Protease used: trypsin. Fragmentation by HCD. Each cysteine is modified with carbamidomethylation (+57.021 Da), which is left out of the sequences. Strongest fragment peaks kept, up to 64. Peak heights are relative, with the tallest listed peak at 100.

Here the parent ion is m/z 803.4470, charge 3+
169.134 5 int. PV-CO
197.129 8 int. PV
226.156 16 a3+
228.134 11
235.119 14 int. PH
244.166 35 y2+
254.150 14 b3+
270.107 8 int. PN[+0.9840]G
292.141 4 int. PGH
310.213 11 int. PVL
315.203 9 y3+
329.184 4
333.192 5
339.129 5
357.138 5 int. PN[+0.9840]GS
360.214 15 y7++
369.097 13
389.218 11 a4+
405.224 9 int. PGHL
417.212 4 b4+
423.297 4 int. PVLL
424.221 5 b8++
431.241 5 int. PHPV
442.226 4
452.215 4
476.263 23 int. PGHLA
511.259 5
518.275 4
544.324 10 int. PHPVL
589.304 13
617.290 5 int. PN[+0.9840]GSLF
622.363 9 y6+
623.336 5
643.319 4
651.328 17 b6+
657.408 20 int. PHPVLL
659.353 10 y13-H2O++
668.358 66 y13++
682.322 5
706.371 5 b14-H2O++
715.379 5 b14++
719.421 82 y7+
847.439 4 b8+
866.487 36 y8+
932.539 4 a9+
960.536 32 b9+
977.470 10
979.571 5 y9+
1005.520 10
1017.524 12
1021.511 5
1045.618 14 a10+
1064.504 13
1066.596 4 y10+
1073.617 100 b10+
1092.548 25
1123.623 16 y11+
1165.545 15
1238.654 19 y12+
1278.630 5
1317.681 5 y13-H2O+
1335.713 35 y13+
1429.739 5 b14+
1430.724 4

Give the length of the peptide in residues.
It contains 23 residues.

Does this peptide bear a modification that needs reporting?
Yes. Modification(s): deamidation on N12.

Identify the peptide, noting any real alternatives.
1. GPVYPHPVLLPN[+0.9840]GSLFPGHLAPK	very strong, 99%

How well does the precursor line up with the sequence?
The m/z calculates to 803.4424, so the error is +5.8 ppm.

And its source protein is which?
BCL-6 corepressor (BCOR, Q6W2J9), residues 677 to 699.